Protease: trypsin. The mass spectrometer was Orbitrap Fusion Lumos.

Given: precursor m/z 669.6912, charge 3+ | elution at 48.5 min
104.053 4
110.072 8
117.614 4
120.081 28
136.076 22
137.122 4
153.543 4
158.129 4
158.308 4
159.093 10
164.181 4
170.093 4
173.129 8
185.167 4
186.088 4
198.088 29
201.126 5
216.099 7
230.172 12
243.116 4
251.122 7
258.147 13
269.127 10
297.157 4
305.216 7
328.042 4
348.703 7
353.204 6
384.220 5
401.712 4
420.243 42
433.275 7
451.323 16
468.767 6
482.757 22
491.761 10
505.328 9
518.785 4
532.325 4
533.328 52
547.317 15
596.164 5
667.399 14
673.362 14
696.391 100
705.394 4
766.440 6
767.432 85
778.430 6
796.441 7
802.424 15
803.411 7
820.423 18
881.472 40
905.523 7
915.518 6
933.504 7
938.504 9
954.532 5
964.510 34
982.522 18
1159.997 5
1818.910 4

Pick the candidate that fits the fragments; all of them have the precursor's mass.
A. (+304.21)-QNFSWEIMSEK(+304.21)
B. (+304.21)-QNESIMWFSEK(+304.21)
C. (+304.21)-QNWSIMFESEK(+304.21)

Choice C ((+304.21)-QNWSIMFESEK(+304.21)).

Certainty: 0.99
Interpreted peaks:
104.05 → M immonium
120.08 → F immonium
159.09 → W immonium
305.22 → whole tag
433.28 → b1
451.32 → y1
547.32 → b2
667.40 → y3
705.39 → a3
778.43 → y4-H2O
796.44 → y4
802.42 → b4-H2O
803.41 → b4-NH3
820.42 → b4
905.52 → a5
933.50 → b5